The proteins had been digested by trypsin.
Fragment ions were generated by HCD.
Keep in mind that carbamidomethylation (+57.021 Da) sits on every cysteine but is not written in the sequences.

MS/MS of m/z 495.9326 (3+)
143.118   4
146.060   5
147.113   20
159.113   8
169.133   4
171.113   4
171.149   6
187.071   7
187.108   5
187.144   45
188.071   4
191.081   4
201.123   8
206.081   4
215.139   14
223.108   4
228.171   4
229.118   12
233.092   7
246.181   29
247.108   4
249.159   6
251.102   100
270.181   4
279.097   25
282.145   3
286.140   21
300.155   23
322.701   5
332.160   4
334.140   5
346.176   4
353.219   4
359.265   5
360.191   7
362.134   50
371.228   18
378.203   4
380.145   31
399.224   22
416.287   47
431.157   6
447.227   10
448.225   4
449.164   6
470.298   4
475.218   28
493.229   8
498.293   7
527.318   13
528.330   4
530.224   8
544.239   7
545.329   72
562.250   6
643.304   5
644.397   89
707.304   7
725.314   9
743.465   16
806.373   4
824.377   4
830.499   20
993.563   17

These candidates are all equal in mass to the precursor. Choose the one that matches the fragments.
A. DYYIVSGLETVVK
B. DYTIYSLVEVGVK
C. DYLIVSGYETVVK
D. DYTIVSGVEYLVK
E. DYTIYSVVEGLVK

Pick E, DYTIYSVVEGLVK.

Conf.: 0.99
Interpreted peaks: 143.118 -> GL-CO internal | 147.113 -> y1 | 159.113 -> SV-CO internal | 171.113 -> GL internal | 187.071 -> EG internal | 187.108 -> SV internal | 187.144 -> TI-CO internal | 201.123 -> VE-CO internal | 215.139 -> TI internal | 228.171 -> y2-H2O | 229.118 -> VE internal | 246.181 -> y2 | 251.102 -> a2 | 270.181 -> GLV internal | 279.097 -> b2 | 282.145 -> EGL-H2O internal | 286.140 -> VEG internal | 300.155 -> EGL internal | 322.701 -> y6 2+ | 359.265 -> y3 | 360.191 -> YTI-H2O internal | 362.134 -> b3-H2O | 378.203 -> YTI internal | 380.145 -> b3 | 399.224 -> VEGL internal | 416.287 -> y4 | 475.218 -> b4-H2O | 493.229 -> b4 | 527.318 -> y5-H2O | 545.329 -> y5 | 644.397 -> y6 | 725.314 -> b6-H2O | 743.465 -> y7 | 824.377 -> b7-H2O | 830.499 -> y8 | 993.563 -> y9